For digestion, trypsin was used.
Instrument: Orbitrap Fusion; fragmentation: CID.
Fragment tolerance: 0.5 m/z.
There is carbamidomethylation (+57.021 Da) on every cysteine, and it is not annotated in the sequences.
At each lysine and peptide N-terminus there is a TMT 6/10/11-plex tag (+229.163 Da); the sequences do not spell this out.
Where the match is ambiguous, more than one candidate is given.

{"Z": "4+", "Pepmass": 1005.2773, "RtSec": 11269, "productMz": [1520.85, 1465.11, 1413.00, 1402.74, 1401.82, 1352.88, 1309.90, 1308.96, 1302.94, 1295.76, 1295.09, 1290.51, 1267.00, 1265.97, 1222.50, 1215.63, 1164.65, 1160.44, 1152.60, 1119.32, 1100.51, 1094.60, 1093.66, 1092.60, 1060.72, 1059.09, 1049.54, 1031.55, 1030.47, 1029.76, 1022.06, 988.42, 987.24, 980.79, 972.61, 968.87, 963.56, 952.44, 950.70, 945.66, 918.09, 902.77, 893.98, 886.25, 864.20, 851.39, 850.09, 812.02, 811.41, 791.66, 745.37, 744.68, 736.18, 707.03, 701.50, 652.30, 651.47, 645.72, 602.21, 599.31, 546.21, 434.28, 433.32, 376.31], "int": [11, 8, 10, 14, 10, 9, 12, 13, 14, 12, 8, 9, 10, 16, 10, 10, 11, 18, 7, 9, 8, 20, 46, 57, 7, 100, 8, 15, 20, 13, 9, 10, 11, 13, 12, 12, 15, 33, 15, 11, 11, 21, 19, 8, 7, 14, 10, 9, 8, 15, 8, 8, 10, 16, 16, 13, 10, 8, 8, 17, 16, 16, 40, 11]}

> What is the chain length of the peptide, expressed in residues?
34 residues in total.

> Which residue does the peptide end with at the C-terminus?
The residue is lysine (K).

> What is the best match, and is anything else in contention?
GILDYTAEPIVSSDIVGCQASSIFDGLSTM(+15.99)VIGK, 0.99

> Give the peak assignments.
| m/z | ion |
|---|---|
| 376.31 | y1 |
| 433.32 | y2 |
| 434.28 | y2 isotope |
| 546.21 | y3 |
| 645.72 | y4 |
| 707.03 | y11^2+ |
| 791.66 | b5 |
| 886.25 | y15^2+ |
| 952.44 | b16^2+ |
| 963.56 | b7 |
| 980.79 | b17^2+ or y7 |
| 1030.47 | y17^2+ |
| 1049.54 | y18-H2O^2+ |
| 1060.72 | b18^2+ |
| 1092.60 | b8 |
| 1160.44 | b20^2+ |
| 1164.65 | y20^2+ |
| 1222.50 | y21^2+ |
| 1265.97 | y22^2+ or y10 |
| 1401.82 | b11 |
| 1413.00 | y11 |

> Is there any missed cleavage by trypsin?
No missed sites.

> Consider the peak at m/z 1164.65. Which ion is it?
The signal at m/z 1164.65 is annotated y20^2+: the last 20 residues (IVGCQASSIFDGLSTMVIGK), charge 2+.

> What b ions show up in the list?
b5, b7, b8, b11, b16, b18 and b20.